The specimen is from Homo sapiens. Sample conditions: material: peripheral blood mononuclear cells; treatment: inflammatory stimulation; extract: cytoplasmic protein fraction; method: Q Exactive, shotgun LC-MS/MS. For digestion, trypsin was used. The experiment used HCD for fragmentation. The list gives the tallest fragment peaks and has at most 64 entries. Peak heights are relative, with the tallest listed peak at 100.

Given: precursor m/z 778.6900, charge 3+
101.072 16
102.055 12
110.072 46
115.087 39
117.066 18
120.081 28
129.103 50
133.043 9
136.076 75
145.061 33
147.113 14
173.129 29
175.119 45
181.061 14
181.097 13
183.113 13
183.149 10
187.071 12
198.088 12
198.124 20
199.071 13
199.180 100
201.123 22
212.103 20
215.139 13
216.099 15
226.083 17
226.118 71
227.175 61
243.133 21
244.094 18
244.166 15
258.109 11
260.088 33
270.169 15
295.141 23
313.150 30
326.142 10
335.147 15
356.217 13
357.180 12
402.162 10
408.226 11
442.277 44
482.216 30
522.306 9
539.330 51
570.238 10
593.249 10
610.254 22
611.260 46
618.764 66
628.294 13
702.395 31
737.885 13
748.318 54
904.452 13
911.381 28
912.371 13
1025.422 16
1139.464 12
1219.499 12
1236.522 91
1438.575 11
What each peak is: immonium Q (101.072) | immonium E (102.055) | immonium H (110.072) | immonium F (120.081) | immonium C(cam) (133.043) | immonium Y (136.076) | internal-SL-CO (173.129) | y1 (175.119) | internal-SL-H2O (183.113) | internal-QS-H2O (198.088) | internal-PQ-CO (198.124) | a2 (199.180) | internal-SL (201.123) | internal-NP (212.103) | internal-LE-CO (215.139) | internal-QS (216.099) | internal-EN-H2O (226.083) | internal-PQ (226.118) | b2 (227.175) | internal-LE (243.133) | internal-EN (244.094) | internal-PQS-H2O (295.141) | internal-PQS (313.150) | y2 (335.147) | b3 (356.217) | y3 (482.216) | y8^2+ (570.238) | y4-H2O (593.249) | y9-NH3^2+ (610.254) | y4 (611.260) | y9^2+ (618.764) | internal-PQSLSD (628.294) | y5 (748.318) | y6 (911.381) | y7 (1025.422) | y8 (1139.464) | y9-NH3 (1219.499) | y9 (1236.522) | y11 (1438.575)
Interpretation: ILENPQSLSDPNNYHEFC(cam)R with an M+1 precursor [low, 50%] or ILEN(deam)PQSLSDPNNYHEFC(cam)R [very low, 25%] or ILENPQ(deam)SLSDPNNYHEFC(cam)R [very low, 15%]
From protein: Exportin-7 (XPO7, Q9UIA9) | Residues: 314-332 | Organism: Homo sapiens | Observed mass: 2333.048 Da (M+1 peak)